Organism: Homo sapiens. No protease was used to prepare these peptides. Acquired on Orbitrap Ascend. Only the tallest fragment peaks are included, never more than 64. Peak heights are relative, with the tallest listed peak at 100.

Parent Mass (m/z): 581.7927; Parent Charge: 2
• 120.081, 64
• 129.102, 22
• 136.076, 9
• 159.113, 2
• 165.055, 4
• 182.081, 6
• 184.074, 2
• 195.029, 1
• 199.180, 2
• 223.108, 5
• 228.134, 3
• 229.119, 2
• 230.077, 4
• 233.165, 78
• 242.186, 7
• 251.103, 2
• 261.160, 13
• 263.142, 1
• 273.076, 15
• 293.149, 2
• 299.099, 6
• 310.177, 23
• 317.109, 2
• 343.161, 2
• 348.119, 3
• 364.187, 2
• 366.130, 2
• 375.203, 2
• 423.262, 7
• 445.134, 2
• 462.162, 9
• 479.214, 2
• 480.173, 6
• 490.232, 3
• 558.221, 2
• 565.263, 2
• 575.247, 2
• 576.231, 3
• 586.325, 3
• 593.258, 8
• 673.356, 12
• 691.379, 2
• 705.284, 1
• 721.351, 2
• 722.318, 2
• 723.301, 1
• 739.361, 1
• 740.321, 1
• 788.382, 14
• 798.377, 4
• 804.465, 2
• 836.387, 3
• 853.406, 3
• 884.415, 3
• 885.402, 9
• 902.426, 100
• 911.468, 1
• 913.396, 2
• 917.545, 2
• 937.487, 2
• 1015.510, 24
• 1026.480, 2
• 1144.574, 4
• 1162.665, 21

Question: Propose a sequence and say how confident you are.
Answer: FLNDSYLKY (prob. 99%)

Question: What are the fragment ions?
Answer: 182.081 is y1, 310.177 is y2, 423.262 is y3, 586.325 is y4, 673.356 is y5, 788.382 is y6, 902.426 is y7, 1015.510 is y8, 261.160 is b2, 375.203 is b3, 490.232 is b4, 740.321 is b6, 853.406 is b7, 293.149 is y2-NH3, 884.415 is y7-H2O, 885.402 is y7-NH3, 722.318 is b6-H2O, 723.301 is b6-NH3, 836.387 is b7-NH3, 233.165 is a2, 223.108 is internal-SY-CO, 228.134 is internal-LN, 230.077 is internal-ND, 242.186 is internal-LK, 251.103 is internal-SY, 299.099 is internal-NDS-H2O, 317.109 is internal-NDS, 343.161 is internal-LND, 348.119 is internal-DSY-H2O, 364.187 is internal-SYL, 366.130 is internal-DSY, 479.214 is internal-DSYL, 480.173 is internal-NDSY, 120.081 is F immonium, 136.076 is Y immonium

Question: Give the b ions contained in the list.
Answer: b2, b3, b4, b6 and b7.

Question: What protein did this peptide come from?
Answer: Cohesin subunit SA-1 (STAG1, Q8WVM7), residues 326 to 334; number of other genes with the same peptide: 1.

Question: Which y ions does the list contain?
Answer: y1, y2, y3, y4, y5, y6, y7 and y8.

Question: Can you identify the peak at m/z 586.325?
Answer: At m/z 586.325 the ion is y4, which denotes the last 4 residues (YLKY), charge 1+.